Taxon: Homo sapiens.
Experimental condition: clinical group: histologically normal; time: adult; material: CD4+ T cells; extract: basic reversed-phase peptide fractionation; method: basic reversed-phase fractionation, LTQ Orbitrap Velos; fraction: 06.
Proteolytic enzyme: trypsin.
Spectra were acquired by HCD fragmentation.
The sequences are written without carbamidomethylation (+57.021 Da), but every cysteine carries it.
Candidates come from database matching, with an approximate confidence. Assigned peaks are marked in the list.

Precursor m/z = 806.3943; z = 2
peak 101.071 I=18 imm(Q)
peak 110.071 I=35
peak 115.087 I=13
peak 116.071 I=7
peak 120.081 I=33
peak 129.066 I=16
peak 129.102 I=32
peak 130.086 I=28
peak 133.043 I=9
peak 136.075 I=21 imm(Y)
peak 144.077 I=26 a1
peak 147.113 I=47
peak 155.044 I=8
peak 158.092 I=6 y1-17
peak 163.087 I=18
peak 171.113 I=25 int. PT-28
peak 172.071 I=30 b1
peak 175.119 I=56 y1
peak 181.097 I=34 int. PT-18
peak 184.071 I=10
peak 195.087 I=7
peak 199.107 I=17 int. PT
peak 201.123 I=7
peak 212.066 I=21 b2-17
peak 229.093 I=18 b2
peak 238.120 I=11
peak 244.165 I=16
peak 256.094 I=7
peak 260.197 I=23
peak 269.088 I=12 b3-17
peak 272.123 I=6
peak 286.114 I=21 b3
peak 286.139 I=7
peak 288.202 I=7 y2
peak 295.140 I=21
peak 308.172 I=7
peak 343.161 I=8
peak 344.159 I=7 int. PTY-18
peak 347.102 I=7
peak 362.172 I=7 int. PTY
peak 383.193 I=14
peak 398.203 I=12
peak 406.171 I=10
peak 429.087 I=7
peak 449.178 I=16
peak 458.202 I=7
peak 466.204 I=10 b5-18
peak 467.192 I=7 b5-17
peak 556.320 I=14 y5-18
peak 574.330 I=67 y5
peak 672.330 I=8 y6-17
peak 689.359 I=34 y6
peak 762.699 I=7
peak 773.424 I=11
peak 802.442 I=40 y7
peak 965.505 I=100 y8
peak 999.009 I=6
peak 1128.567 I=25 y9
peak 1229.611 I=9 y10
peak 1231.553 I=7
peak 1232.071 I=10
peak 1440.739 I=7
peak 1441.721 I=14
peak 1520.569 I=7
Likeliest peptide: (carb)-QGGPTYYIDTNALR [almost certain]
Chemical formula: C70H106N20O24 | Precursor error: +3.2 ppm | From protein: Actin-like protein 6A (ACTL6A, O96019) | Protein's organism: Homo sapiens | Observed mass: 1610.774 Da